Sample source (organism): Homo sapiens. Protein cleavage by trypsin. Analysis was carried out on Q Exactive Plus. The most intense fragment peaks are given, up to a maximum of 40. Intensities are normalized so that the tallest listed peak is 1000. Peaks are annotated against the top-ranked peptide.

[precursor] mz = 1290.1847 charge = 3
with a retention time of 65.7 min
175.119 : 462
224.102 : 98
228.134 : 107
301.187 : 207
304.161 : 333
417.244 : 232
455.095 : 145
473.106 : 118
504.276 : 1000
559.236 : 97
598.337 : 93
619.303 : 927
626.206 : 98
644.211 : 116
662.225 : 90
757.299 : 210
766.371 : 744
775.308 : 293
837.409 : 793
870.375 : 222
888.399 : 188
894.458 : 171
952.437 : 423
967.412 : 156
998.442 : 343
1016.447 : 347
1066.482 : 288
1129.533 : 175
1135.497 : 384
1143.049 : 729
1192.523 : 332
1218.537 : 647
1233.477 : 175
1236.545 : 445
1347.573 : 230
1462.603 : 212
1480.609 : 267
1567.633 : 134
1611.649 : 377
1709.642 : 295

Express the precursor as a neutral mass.
3867.532 Da, where the mass equals 3 times (m/z − 1.00728).

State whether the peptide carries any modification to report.
Yes, modified as follows: phosphorylation on S28.

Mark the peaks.
175.119 [y1]; 304.161 [y2]; 417.244 [y3]; 504.276 [y4]; 559.236 [b6]; 619.303 [y5]; 757.299 [b8-H2O]; 766.371 [y6]; 775.308 [b8]; 837.409 [y7]; 870.375 [b9-H2O]; 888.399 [b9]; 952.437 [y8]; 998.442 [b11-H2O]; 1016.447 [b11]; 1066.482 [y9]; 1129.533 [b12]; 1135.497 [y10-H3PO4]; 1233.477 [y10]; 1236.545 [y11-H3PO4]; 1480.609 [y13-H3PO4]; 1611.649 [y14-H3PO4]; 1709.642 [y14]

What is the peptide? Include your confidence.
  LSGEGDTDLGALSNDGSDDGPSVMDETS[Phospho]NDAFDSLER - 98%

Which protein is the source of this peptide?
Zinc finger protein 609 (ZNF609, O15014), residues 593 to 629.